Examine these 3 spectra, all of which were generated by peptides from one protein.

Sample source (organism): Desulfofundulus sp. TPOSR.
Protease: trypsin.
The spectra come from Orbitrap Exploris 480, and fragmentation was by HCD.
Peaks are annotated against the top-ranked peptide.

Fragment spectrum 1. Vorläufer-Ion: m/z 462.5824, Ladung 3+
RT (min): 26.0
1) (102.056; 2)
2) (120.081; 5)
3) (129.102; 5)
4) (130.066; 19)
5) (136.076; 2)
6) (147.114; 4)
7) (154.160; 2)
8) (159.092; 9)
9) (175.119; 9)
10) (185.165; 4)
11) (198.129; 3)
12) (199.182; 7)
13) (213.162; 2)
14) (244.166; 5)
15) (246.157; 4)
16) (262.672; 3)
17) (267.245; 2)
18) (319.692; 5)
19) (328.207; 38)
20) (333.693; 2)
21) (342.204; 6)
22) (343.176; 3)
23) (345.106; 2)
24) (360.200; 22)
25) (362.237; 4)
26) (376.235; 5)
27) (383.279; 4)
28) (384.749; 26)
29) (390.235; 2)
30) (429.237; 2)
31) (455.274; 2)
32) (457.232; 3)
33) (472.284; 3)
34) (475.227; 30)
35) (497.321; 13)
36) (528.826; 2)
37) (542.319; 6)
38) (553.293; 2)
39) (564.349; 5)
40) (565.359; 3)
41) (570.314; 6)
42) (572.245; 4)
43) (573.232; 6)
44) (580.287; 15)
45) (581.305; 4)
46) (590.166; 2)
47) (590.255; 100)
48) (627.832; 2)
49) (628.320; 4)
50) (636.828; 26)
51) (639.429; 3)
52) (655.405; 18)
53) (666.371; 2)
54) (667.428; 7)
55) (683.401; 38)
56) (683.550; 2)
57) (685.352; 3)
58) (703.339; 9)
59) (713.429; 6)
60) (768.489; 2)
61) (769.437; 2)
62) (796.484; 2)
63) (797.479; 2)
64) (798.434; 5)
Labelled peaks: 175.119 = y1 +R; 246.157 = y2 +A; 360.200 = y3 +N; 475.227 = y4 +D; 590.255 = y5 +D; 703.339 = y6 +L; 580.287 = y9^2 +RNW; 636.828 = y10^2 +L; 383.279 = b3 +LLR; 497.321 = b4 +N; 683.401 = b5 +W; 342.204 = b5^2; 796.484 = b6 +L; 343.176 = y3-17; 572.245 = y5-18; 573.232 = y5-17; 628.320 = y10-17^2; 666.371 = b5-17; 333.693 = b5-17^2; 390.235 = b6-17^2; 199.182 = a2; 655.405 = a5; 768.489 = a6; 345.106 = int DDN; 457.232 = int RNW; 570.314 = int LRNW; 159.092 = imm. W
Possible sequences:
1. LLRNWLDDNAR - near certain, 99%

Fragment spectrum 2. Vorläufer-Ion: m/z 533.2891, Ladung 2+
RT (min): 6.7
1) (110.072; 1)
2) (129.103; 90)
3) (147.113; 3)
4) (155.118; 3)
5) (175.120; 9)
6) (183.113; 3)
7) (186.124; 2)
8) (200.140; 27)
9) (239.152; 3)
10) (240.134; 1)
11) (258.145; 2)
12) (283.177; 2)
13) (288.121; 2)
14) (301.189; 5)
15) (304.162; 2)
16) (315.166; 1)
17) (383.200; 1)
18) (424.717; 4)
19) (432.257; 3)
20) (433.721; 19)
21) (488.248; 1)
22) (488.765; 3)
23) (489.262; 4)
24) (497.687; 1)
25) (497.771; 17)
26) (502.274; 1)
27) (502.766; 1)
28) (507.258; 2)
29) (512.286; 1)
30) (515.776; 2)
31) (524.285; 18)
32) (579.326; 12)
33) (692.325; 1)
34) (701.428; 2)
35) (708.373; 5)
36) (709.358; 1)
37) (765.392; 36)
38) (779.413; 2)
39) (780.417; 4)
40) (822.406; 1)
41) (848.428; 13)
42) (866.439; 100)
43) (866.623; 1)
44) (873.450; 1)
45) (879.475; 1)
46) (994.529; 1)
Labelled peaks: 175.120 = y1 +R; 304.162 = y2 +E; 432.257 = y3 +K; 579.326 = y4 +F; 708.373 = y5 +E; 765.392 = y6 +G; 383.200 = y6^2; 866.439 = y7 +T; 433.721 = y7^2; 994.529 = y8 +K; 497.771 = y8^2; 200.140 = b2 +AK; 301.189 = b3 +T; 848.428 = y7-18; 424.717 = y7-18^2; 488.765 = y8-18^2; 489.262 = y8-17^2; 183.113 = b2-17; 283.177 = b3-18; 873.450 = b8-18; 524.285 = parent-18^2; 240.134 = int KE-18; 258.145 = int KE; 288.121 = int TGE
Possible sequences:
1. AKTGEFKER - near certain, 99%

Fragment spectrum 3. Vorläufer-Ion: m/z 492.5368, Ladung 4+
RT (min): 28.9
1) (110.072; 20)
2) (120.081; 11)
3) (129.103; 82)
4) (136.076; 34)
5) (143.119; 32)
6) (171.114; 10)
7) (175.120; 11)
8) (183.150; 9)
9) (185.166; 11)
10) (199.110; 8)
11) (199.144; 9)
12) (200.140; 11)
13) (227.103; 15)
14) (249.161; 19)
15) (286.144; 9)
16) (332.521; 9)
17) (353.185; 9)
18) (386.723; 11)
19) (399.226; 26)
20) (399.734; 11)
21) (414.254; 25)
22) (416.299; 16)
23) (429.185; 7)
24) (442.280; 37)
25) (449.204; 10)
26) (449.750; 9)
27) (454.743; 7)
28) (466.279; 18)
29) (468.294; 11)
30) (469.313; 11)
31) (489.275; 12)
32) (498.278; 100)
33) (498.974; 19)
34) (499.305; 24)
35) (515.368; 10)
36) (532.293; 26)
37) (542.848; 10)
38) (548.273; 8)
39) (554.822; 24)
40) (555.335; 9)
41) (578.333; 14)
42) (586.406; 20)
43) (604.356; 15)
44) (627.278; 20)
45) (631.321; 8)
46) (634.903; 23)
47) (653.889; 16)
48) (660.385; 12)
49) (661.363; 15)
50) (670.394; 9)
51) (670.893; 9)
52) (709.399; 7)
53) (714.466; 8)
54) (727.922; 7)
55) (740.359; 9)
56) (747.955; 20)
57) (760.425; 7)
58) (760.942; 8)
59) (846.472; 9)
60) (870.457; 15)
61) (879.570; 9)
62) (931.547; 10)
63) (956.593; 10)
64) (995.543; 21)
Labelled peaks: 175.120 = y1 +R; 532.293 = y4 +PM[Oxidation]I; 660.385 = y5 +K; 399.226 = y6^2 +H; 449.750 = y7^2 +T; 995.543 = y8 +P; 498.278 = y8^2; 332.521 = y8^3; 554.822 = y9^2 +I; 604.356 = y10^2 +V; 653.889 = y11^2 +V; 760.942 = y13^2 +DV; 661.363 = b6; 760.425 = b7 +V; 468.294 = y4-64; 931.547 = y8-64; 466.279 = y8-64^2; 489.275 = y8-18^2; 249.161 = a2; 449.204 = int YGLD; 110.072 = imm. H; 136.076 = imm. Y
Possible sequences:
1. IYGLDVVVIPTHKPM[Oxidation]IR - near certain, 99%

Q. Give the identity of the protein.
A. Protein translocase subunit SecA (secA, A0A1M6BYY3, Desulfofundulus thermosubterraneus).

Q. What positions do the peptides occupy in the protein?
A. LLRNWLDDNAR (4-14), AKTGEFKER (43-51), IYGLDVVVIPTHKPMIR (384-400).

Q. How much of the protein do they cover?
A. Coverage: 37 of 879 residues, 4%.